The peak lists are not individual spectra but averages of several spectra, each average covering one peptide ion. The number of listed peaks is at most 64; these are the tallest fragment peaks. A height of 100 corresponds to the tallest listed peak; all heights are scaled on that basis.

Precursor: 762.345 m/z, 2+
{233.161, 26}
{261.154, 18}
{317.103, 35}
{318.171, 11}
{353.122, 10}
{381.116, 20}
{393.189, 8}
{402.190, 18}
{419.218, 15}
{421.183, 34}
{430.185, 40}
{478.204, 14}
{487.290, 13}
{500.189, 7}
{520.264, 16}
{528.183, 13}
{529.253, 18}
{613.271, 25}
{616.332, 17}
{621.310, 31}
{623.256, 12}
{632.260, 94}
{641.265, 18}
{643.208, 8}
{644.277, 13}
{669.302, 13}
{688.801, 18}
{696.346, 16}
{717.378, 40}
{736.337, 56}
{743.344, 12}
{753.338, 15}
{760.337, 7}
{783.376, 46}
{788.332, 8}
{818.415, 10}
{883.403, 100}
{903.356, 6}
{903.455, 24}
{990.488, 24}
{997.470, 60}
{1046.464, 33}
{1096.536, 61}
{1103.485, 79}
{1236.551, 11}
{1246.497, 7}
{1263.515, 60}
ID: FLC(cam)GYFDTTTGNK - high, 99%
Molecular formula: C68H98N16O22S
Matched intensity: 60%
Backbone bonds with an ion: 11 of 12
Protein: Probable bifunctional methylthioribulose-1-phosphate dehydratase/enolase-phosphatase E1 (B4G0F3)
Position in protein: 438-450
Species: Zea mays
Order not shown by the fragments: N12-K13
Ions assigned:
883.403	y8
632.260	y11 2+
1103.485	y10
1263.515	b11
736.337	y7
421.183	b3
1046.464	y9
621.310	y6
233.161	a2
613.271	a5
381.116	int(C(cam)GY)
402.190	y4-NH3
641.265	b5
688.801	y12 2+
261.154	b2
520.264	y5
419.218	y4
478.204	b4
528.183	int(C(cam)GYF)
623.256	b5-H2O
318.171	y3
393.189	a3
788.332	b6
760.337	a6
903.356	b7

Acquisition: The material is from Zea mays. MS/MS fragmentation: CID.